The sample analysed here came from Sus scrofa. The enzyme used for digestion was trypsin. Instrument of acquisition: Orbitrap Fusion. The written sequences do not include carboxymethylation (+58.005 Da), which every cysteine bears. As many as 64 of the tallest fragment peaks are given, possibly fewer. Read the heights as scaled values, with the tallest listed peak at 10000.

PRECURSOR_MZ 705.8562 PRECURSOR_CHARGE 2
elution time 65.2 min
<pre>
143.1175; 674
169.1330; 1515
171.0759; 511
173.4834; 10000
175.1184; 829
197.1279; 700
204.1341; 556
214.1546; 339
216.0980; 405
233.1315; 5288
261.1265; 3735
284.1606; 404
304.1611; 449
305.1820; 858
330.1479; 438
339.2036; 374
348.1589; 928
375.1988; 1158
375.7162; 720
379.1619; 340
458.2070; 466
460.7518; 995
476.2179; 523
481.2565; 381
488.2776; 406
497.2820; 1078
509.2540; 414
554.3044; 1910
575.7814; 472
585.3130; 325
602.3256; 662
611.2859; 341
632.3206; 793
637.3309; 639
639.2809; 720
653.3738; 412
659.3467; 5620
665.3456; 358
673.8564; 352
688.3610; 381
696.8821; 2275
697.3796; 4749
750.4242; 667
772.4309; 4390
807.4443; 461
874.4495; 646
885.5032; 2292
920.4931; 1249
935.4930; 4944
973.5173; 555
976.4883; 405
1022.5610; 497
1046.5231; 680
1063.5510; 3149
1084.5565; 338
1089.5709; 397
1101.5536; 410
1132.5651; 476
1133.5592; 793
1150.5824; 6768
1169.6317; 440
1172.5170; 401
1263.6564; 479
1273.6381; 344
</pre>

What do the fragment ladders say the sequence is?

Neutral mass 1409.698 Da (precursor m/z 705.8562, 2+).

y series | from C-terminus | start H2O + H+ (19.018):
y1 175.1184: +156.1006 = R
y2 304.1611: +129.0427 = E
y3 375.1988: +71.0377 = A
y4 488.2776: +113.0788 = L/I
y5 602.3256: +114.0480 = N
y6 659.3467: +57.0211 = G
y7 772.4309: +113.0842 = L/I
y8 935.4930: +163.0621 = Y
y9 1063.5510: +128.0580 = Q
y10 1150.5824: +87.0314 = S
MH+ exceeds the last y ion by 260.12, corresponding to possibly L/I + M(+15.99), or P + Y

Series: b; read from: N-terminus; start: a proton (1.007):
b2 261.1265: +260.1192 = possibly L/I + M(+15.99), or P + Y
b3 348.1589: +87.0324 = S
b4 476.2179: +128.0590 = Q
b5 639.2809: +163.0630 = Y

The steps fix [260.1192]SQYLGNLAER, where a mass stands for residues that they leave open. Mass does not tell L from I, so L stands for either.

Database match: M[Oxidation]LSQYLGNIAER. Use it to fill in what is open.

Gap 260.1192 -> M[Oxidation]L (260.119)
Total: 1409.697 Da calculated, 1409.698 Da from the precursor.

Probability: 99%
Interpreted peaks: 1150.5824 y(10), 659.3467 y(6), 233.1315 a(2), 935.4930 y(8), 772.4309 y(7), 261.1265 b(2), 1063.5510 y(9), 375.1988 y(3), 348.1589 b(3), 175.1184 y(1), 1133.5592 y(10)-NH3, 639.2809 b(5), 197.1279 b(2)-CH4SO, 1046.5231 y(9)-NH3, 602.3256 y(5), 476.2179 b(4), 1132.5651 y(10)-H2O, 458.2070 b(4)-H2O, 304.1611 y(2), 330.1479 b(3)-H2O, 488.2776 y(4), 216.0980 int SQ, 284.1606 b(3)-CH4SO, 688.3610 b(6)-CH4SO, 673.8564 p-CH4SO(2+), 611.2859 a(5), 379.1619 int SQY